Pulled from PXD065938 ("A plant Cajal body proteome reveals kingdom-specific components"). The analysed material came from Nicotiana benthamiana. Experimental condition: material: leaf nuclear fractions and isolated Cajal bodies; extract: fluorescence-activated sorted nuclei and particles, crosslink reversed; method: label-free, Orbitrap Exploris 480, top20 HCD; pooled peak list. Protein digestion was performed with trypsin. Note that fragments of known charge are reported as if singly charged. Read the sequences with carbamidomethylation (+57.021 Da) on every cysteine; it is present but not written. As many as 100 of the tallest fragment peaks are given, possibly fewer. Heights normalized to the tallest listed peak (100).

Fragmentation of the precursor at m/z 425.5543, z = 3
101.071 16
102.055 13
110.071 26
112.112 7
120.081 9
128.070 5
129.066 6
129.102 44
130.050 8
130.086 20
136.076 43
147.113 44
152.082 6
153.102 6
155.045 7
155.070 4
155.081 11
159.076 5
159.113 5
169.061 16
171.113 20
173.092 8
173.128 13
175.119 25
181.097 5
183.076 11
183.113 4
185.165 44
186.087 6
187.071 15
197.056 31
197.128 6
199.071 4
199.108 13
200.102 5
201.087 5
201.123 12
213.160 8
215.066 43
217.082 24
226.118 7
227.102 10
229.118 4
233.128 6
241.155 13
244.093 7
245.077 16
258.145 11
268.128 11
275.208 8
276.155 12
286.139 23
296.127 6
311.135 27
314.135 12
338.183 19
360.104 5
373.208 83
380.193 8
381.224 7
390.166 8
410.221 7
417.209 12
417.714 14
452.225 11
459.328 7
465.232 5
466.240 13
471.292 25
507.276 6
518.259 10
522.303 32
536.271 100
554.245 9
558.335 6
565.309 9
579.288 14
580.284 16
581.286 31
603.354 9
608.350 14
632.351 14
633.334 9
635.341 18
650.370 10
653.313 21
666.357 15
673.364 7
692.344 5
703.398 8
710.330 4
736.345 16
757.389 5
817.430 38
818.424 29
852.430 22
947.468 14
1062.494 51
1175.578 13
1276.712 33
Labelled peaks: {"y1+": 147.113, "y2+": 275.208, "y4+": 459.328, "y6+": 703.398, "y7+": 818.424, "y8+": 947.468, "y9+": 1062.494, "y10+": 1175.578, "b2+": 213.160, "y1-H2O+": 129.102, "y1-NH3+": 130.086, "y8-H2O++": 465.232, "y10-H2O++": 579.288, "b5-H2O+": 554.245, "a2+": 185.165, "imm(E)": 102.055}
Putative peptide: VIDEDDEALKK 99%
Mods: none; Chemical formula: C54H91N13O22; Error: +0.7 ppm; Matched intensity: 21%; Bond coverage: 8 of 10; Protein match: Factor of DNA methylation 1-like (LOC107807185, A0AC58SQR8)